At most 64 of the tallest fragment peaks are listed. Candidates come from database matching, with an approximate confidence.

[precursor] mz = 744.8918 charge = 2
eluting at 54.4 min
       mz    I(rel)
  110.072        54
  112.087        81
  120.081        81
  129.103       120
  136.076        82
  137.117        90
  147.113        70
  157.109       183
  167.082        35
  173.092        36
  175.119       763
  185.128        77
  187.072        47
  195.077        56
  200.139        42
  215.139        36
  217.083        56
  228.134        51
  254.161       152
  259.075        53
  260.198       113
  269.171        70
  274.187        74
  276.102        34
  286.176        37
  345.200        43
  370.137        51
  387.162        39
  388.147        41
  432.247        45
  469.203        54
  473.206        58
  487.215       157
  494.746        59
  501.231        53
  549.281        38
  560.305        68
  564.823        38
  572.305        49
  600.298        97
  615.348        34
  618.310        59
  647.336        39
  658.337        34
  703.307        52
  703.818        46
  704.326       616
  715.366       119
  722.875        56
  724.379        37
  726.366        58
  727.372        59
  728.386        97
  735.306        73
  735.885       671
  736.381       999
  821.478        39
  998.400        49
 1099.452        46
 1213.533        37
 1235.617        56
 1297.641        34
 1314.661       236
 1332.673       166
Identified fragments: y1+ (175.119) | y10+ (1235.617) | y10++ (618.310) | y11+ (1332.673) | b2+ (254.161) | b7+ (821.478) | b11+ (1314.661) | y1-H2O+ (157.109) | y3-NH3+ (387.162) | b11-NH3+ (1297.641) | parent-H2O++ (735.885) | parent-NH3++ (736.381) | internal-IT (215.139) | immonium H (110.072) | immonium R-NH3 (112.087) | immonium F (120.081) | immonium Y (136.076)
Best match: RPHGLFITYNDR [fairly confident, 90%]
PTMs: none
Calculated mass: 1487.7633 Da
Intensity explained: 53%
Cleavages seen: 4 of 11
Protein: Malic enzyme (Men-b, E1JIZ4)
Residues: 157-168
Measured neutral mass: 1487.769 Da

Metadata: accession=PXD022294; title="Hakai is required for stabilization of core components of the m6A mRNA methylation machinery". The origin of the sample is Drosophila melanogaster. The protein sample was treated with trypsin for digestion. Instrument: Q Exactive Plus, HCD.